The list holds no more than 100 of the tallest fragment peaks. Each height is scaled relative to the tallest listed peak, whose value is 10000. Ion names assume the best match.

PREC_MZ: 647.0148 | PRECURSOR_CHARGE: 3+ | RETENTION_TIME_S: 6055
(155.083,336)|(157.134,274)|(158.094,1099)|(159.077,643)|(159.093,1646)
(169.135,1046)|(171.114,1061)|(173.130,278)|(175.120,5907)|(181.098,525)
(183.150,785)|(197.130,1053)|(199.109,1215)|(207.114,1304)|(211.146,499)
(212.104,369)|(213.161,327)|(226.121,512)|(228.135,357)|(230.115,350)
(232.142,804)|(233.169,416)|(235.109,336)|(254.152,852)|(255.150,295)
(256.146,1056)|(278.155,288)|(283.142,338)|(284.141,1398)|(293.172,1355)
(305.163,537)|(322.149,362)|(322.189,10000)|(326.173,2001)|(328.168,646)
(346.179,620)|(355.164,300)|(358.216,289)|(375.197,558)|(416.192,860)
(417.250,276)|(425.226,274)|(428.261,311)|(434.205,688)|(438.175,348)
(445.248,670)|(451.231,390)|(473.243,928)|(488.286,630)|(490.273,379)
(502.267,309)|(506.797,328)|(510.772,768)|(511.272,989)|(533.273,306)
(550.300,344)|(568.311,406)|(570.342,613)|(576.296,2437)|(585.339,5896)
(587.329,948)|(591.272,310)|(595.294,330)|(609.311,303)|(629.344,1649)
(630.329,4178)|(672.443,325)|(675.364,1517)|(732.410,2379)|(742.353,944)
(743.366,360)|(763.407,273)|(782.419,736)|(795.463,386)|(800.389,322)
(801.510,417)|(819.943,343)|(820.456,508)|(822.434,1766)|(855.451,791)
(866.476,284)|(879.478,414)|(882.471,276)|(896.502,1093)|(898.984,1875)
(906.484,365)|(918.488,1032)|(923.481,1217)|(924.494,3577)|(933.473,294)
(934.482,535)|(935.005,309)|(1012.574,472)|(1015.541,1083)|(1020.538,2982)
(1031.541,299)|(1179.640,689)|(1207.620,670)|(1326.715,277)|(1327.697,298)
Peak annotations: [(175.120, "y1 +R"), (375.197, "y3 +AE"), (488.286, "y4 +L"), (585.339, "y5 +P"), (293.172, "y5^2"), (732.410, "y6 +F"), (918.488, "y7 +W"), (1015.541, "y8 +P"), (763.407, "y13^2"), (819.943, "y14^2 +L"), (855.451, "y15^2 +A"), (898.984, "y16^2 +S"), (934.482, "y17^2 +A"), (230.115, "b3 +AAS"), (570.342, "b6 +ALR"), (795.463, "b9 +PGA"), (924.494, "b10 +E"), (511.272, "b11^2 +P"), (1207.620, "b12 +W"), (158.094, "y1-NH3"), (568.311, "y5-NH3"), (451.231, "y7-NH3^2"), (212.104, "b3-H2O"), (283.142, "b4-H2O"), (906.484, "b10-H2O"), (502.267, "b11-H2O^2"), (896.502, "a10"), (1179.640, "a12"), (226.121, "int(PGA)"), (355.164, "int(PGAE)"), (358.216, "int(FPL)"), (428.261, "int(SALR)"), (159.093, "immonium W")]
Hits:
1. AASALRPGAEPWFPLAER: almost certain, 99%
Modified residues: none
Calculated mass: 1938.0112 Da
Matched intensity: 39%
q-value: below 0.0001
From protein: Hamartin (A0A8R2M171)
Taxon: Bombyx mori

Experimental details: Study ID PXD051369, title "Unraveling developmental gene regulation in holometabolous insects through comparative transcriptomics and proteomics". Species of origin: Bombyx mori. Enzyme used for proteolysis: trypsin. These are HCD spectra acquired on Orbitrap Exploris 480.